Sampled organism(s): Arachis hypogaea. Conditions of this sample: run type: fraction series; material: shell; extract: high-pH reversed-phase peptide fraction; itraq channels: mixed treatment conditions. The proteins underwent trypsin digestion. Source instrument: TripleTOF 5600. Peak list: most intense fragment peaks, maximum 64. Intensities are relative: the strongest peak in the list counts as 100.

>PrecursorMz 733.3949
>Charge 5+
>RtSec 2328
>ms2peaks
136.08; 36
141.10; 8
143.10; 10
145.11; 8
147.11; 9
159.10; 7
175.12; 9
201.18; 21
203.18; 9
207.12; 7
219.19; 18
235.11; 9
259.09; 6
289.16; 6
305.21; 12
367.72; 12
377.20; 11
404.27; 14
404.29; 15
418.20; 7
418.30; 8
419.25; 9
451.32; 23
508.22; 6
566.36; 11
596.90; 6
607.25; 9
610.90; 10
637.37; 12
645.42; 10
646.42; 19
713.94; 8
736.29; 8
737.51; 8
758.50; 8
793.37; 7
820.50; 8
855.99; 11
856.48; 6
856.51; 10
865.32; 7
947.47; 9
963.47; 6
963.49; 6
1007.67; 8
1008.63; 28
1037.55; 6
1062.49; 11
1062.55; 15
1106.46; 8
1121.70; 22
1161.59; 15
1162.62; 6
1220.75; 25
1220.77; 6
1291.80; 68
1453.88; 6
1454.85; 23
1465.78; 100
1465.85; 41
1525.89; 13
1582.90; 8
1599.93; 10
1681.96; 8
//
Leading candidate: [+304.2054]-K[+304.2054]VGDLVAYAGQPMGSYAEEQILPADK[+304.2054] (90%)
Monoisotopic mass: 3661.9794 Da | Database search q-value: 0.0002 | Order not fixed by the main ion series: V2-D4, P12-L22, A24-D25
Fragment ions:
136.08: immonium Y
367.72: y4^2+
451.32: y1
607.25: int. PMGSYA
610.90: b6^2+
637.37: y3
646.42: b7^2+
737.51: b1
855.99: b11^2+
1008.63: b4
1121.70: b5
1220.77: b6
1291.80: b7
1454.85: b8
1525.89: b9
1582.90: b10